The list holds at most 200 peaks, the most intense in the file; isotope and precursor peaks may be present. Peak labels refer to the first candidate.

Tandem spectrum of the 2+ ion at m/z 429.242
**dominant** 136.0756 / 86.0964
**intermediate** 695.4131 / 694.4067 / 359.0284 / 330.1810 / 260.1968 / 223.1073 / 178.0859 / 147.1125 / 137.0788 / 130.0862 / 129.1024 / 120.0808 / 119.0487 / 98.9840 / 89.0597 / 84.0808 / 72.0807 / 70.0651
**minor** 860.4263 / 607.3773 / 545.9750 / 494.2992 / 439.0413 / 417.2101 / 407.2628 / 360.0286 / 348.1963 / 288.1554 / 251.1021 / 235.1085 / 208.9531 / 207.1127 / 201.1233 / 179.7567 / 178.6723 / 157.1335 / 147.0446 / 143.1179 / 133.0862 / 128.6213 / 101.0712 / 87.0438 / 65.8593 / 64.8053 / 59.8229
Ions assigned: 147.1125 -> y1 +K | 260.1968 -> y2 +L | 407.2628 -> y3 +F | 494.2992 -> y4 +S | 607.3773 -> y5 +L | 694.4067 -> y6 +S | 251.1021 -> b2 +YS | 129.1024 -> y1-H2O | 130.0862 -> y1-NH3 | 223.1073 -> a2 | 201.1233 -> int SL | 207.1127 -> int SF-CO | 235.1085 -> int SF | 288.1554 -> int SLS | 84.0808 -> immonium K-NH3 | 86.0964 -> immonium L/I | 120.0808 -> immonium F | 136.0756 -> immonium Y | 137.0788 -> immonium Y 13C | 695.4131 -> y6 13C
Ranking:
  YSLSFLK (confidence 99%)
PTMs: none; Elemental formula: C42H64N8O11; Calculated monoisotopic mass: 856.4695 Da; Share of listed intensity explained: 74%; Bonds covered: 6 of 6; Neutral mass: 856.469 Da; Residues the ladder does not order: none

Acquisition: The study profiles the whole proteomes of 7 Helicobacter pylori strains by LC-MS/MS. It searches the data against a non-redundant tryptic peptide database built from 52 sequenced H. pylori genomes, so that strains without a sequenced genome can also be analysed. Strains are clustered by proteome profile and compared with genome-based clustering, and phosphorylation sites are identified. The sample: organism: Helicobacter pylori. The sample was digested using trypsin.